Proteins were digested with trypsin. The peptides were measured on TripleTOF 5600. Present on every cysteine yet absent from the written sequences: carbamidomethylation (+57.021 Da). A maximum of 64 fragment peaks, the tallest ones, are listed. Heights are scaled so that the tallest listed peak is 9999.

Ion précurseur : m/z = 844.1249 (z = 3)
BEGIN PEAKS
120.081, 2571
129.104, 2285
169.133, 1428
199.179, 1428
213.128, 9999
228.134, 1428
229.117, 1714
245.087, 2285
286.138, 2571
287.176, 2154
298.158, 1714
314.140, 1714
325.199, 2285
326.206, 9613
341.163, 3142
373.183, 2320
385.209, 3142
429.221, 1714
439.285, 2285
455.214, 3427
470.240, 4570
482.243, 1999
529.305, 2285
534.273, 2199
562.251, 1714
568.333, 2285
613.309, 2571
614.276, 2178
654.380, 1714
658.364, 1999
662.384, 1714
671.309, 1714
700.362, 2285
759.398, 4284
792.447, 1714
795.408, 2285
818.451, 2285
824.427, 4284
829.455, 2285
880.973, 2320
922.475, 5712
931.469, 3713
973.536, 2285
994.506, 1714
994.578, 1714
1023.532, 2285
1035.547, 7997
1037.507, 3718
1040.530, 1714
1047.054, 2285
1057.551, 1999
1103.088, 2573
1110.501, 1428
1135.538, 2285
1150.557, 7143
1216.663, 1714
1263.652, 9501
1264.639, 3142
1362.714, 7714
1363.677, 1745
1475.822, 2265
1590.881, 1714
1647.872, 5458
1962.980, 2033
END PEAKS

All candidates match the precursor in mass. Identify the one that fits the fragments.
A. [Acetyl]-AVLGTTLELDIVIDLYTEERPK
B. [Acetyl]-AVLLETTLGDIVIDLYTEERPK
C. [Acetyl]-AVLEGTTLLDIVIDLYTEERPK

The answer is B. Matches (b and y ions) = 13 for A, 17 for B and 13 for C.

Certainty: 99%
Fragment matches: 529.305 (y4), 658.364 (y5), 759.398 (y6), 922.475 (y7), 1035.547 (y8), 1150.557 (y9), 1263.652 (y10), 1362.714 (y11), 1475.822 (y12), 1647.872 (y14), 824.427 (y14++), 880.973 (y15++), 1103.088 (y19++), 213.128 (b2), 326.206 (b3), 439.285 (b4), 568.333 (b5), 1590.881 (b15-H2O), 229.117 (internal-DI), 286.138 (internal-LGD), 385.209 (internal-GDIV)